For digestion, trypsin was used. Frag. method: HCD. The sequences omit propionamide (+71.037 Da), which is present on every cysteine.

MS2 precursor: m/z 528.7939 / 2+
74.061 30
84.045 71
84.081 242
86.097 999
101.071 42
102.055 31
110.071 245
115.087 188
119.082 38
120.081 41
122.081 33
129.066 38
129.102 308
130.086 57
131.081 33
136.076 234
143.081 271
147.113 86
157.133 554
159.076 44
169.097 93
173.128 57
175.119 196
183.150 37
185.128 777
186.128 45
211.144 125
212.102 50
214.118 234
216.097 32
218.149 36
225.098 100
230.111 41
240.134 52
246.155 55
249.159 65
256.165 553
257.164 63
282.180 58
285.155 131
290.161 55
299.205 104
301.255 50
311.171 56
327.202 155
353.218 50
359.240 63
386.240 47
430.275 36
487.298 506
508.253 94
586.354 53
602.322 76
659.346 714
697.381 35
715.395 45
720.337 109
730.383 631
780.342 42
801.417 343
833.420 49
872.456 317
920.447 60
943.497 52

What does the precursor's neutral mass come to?
With 1.00728 as the proton mass, (m/z − 1.00728) × 2 = 1055.573 Da.

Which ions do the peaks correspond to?
175.119 = y1, 246.155 = y2, 359.240 = y3, 430.275 = y4, 487.298 = y5, 602.322 = y6, 659.346 = y7, 730.383 = y8, 801.417 = y9, 872.456 = y10, 943.497 = y11, 185.128 = b2, 256.165 = b3, 327.202 = b4, 157.133 = a2, 299.205 = a4, 101.071 = int(AG-CO), 115.087 = int(AA-CO), 129.066 = int(AG), 143.081 = int(AA), 214.118 = int(AAA), 285.155 = int(AAAA), 86.097 = immonium L/I

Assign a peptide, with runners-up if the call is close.
LAAAAGDGALAR
Confidence: high, 99%

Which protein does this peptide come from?
Acyl-[acyl-carrier-protein] desaturase (PANT1444_LOCUS8772, A0A7S0HJP4, Phaeocystis antarctica), residues 242 to 253; it is shared, with other genes numbering 1.

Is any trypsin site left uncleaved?
No.

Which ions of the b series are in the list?
b2, b3 and b4.